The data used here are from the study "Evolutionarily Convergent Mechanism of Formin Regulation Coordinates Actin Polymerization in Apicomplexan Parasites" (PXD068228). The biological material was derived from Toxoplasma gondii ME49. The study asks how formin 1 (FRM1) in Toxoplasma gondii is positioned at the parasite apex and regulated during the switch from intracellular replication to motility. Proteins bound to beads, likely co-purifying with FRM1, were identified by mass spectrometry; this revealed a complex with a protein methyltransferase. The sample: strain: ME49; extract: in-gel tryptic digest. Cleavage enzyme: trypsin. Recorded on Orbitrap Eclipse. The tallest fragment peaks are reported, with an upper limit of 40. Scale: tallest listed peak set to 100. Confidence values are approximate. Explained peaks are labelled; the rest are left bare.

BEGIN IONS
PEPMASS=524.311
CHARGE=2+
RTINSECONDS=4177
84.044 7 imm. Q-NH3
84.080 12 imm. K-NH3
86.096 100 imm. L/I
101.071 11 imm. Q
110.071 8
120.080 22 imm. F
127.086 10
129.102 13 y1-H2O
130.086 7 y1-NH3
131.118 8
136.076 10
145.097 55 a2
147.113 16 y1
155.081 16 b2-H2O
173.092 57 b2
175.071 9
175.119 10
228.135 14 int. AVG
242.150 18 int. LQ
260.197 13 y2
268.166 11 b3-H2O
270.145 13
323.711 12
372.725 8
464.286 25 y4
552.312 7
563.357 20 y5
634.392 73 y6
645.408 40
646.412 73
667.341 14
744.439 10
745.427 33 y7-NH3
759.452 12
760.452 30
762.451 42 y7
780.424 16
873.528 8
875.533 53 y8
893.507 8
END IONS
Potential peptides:
* TALQAVGFLK (confidence 0.90)
Molecular formula: C49H82N12O13
Calculated mass: 1046.6124 Da
Bonds covered: 7 of 9
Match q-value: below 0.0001
Species: Toxoplasma gondii